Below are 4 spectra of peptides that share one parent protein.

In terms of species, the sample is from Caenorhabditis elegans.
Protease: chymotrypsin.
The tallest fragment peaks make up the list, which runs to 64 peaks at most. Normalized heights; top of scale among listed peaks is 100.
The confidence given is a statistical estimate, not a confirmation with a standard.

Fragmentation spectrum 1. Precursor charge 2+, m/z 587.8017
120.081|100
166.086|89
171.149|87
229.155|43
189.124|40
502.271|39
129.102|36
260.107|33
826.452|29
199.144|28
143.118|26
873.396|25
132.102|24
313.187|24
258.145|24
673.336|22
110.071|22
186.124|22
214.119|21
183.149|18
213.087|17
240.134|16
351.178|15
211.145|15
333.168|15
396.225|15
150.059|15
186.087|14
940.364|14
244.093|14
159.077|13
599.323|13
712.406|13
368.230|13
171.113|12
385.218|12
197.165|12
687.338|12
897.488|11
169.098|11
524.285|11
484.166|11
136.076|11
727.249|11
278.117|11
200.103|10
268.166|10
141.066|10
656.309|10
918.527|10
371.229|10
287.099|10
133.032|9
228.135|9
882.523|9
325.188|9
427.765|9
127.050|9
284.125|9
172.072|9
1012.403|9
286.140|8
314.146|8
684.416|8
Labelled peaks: y1 +M 150.06, y2 +Q 278.12, y7 673.34, b2 +KE 258.15, b4 +ML 502.27, b5 +P 599.32, b6 +I 712.41, b7++ +G 385.22, b8 +G 826.45, b9 +A 897.49, y2-H2O 260.11, y7-NH3 656.31, b2-H2O 240.13, a6 684.42
Call: KEMLPIGGAQM
Chance of being right: 99%

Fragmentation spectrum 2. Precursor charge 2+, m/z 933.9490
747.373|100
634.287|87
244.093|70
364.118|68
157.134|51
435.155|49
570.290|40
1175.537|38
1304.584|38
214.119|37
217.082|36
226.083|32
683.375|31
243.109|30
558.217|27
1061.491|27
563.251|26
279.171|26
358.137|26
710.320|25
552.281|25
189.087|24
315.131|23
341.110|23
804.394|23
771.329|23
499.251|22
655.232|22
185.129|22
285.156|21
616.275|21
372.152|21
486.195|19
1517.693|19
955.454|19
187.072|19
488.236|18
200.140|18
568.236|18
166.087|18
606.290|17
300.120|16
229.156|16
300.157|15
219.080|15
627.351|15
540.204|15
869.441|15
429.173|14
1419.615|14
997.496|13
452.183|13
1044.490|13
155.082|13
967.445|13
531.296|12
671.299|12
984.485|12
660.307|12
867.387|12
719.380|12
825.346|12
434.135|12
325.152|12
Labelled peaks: y1 +F 166.09, y2 +I 279.17, b2 +SE 217.08, b3 +M(ox) 364.12, b4 +A 435.16, b5 +K 563.25, b6 +A 634.29, b7 +I 747.37, b8 +G 804.39, b10 +EQ 1061.49, b11 +N 1175.54, b12 +E 1304.58, b14 +NV 1517.69, b3-CH4SO 300.12, b5-CH4SO 499.25, b6-CH4SO 570.29, b6-H2O 616.28, b7-CH4SO 683.38, b9-CH4SO 869.44, b10-CH4SO 997.50, a2 189.09, a6 606.29, a7 719.38, int(NVA) 285.16, int(IGE) 300.16, int(GEQ) 315.13, int(NEN) 358.14, int(EQN) 372.15, int(GEQN) 429.17, int(QNEN) 486.20
Call: SEM(ox)AKAIGEQNENVAIF
Chance of being right: 99%

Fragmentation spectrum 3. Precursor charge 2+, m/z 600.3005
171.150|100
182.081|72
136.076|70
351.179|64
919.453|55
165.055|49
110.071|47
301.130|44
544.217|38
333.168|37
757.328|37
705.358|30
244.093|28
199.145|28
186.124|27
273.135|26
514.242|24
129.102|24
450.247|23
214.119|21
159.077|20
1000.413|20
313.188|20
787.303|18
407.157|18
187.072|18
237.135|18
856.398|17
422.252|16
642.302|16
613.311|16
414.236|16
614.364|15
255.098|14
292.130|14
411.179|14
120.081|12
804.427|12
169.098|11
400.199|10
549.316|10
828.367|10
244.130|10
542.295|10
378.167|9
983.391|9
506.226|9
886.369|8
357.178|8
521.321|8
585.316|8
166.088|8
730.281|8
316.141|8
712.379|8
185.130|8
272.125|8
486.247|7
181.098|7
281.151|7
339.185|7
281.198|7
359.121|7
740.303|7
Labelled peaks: y1 +Y 182.08, y2 +V 281.15, b2 +GK 186.12, b4 +ID 414.24, b5 +Q 542.30, b6 +Y 705.36, b7 +V 804.43, b8 +D 919.45, y3-H2O 378.17, b2-NH3 169.10, b3-H2O 281.20, int(IDQ) 357.18, int(DQY) 407.16, int(DQYV) 506.23, immonium Y 136.08
Call: GKIDQYVDVY
Chance of being right: 99%

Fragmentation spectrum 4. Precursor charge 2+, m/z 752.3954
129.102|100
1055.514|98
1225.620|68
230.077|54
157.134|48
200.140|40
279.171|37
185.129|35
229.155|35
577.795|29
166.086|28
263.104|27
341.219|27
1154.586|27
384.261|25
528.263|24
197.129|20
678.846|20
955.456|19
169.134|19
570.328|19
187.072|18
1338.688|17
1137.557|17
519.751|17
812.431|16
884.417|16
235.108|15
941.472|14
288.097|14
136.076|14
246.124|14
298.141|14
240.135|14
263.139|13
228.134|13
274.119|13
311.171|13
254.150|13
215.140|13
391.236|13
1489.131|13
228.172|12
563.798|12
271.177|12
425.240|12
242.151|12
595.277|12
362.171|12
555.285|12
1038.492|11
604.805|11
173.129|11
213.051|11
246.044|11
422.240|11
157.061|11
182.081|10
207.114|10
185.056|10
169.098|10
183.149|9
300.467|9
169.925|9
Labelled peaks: y1 +F 166.09, y2 +I 279.17, b2 +AK 200.14, b3 +A 271.18, b4 +I 384.26, b6 +GE 570.33, b8 +QN 812.43, b9 +E 941.47, b10 +N 1055.51, b10++ 528.26, b11 +V 1154.59, b11++ 577.80, b12 +A 1225.62, b3-NH3 254.15, b10-NH3 1038.49, b10-NH3++ 519.75, b11-NH3 1137.56, b12-NH3++ 604.81, int(AIG) 242.15
Call: AKAIGEQNENVAIF
Chance of being right: 99%

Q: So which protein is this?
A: Coiled-coil domain-containing protein 51 (CELE_ZC477.3, H2KZ70).

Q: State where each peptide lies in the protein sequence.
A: GKIDQYVDVY (30-39), KEMLPIGGAQM (184-194), SEMAKAIGEQNENVAIF (195-211), AKAIGEQNENVAIF (198-211).

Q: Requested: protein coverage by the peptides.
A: The protein has 330 residues and they cover 38 of them (12%).